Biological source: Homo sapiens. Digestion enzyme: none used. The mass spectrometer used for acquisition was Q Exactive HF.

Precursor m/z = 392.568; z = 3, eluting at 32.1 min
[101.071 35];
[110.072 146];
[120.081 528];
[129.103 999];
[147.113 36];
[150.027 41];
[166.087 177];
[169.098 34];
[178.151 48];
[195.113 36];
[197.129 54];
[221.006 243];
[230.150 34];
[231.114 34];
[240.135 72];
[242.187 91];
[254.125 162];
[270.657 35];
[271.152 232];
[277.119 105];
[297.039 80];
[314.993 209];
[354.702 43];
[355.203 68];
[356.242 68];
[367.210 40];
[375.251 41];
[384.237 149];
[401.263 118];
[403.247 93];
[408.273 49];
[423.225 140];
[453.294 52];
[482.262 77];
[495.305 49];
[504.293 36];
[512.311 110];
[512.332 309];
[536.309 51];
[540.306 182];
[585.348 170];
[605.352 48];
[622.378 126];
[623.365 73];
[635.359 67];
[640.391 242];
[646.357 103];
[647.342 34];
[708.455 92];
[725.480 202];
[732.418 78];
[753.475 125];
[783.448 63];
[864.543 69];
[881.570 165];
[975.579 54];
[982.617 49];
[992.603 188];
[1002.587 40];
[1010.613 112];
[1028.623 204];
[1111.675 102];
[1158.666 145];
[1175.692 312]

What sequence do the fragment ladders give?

The precursor is at m/z 392.568, its charge is 3+, and its neutral mass is 1174.682 Da.

y series, read from the C-terminus, beginning at water plus a proton (19.018):
y1 166.087: +147.069 = F
y3 423.225: +257.138 = tentatively E + K, or R + T, order unknown
y4 536.309: +113.084 = L/I
Delta mass, final y ion to intact peptide (MH+): 639.38 = a gap (residues unknown)

b ladder from the N-terminus, baseline proton = 1.007:
b2 271.152: +270.145 = tentatively N + R, order unknown
b3 384.237: +113.085 = L/I
b4 512.332: +128.095 = K
b5 640.391: +128.059 = Q
b6 753.475: +113.084 = L/I
b7 881.570: +128.095 = K
b8 1010.613: +129.043 = E
Beyond the last b ion, up to the whole peptide (MH+, less water): 147.07 = F

These steps get as far as [gap 270.145]LKQLKEF, leaving the gaps open. Read L as L or I.

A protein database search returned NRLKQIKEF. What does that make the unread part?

NR weighs 270.144, for the gap of 270.145.
Peptide mass: 1174.682 Da (calculated).

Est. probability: 99%
Peak annotations: 101.071 -> imm(Q), 120.081 -> imm(F), 166.087 -> y1, 242.187 -> internal LK, 254.125 -> b2-NH3, 271.152 -> b2, 277.119 -> y2-H2O, 356.242 -> a3, 367.210 -> b3-NH3, 384.237 -> b3, 423.225 -> y3, 495.305 -> b4-NH3, 512.332 -> b4, 536.309 -> y4, 622.378 -> b5-H2O, 623.365 -> b5-NH3, 640.391 -> b5, 646.357 -> y5-H2O, 647.342 -> y5-NH3, 725.480 -> a6, 753.475 -> b6, 864.543 -> b7-NH3, 881.570 -> b7, 982.617 -> a8, 992.603 -> b8-H2O, 1010.613 -> b8, 1175.692 -> parent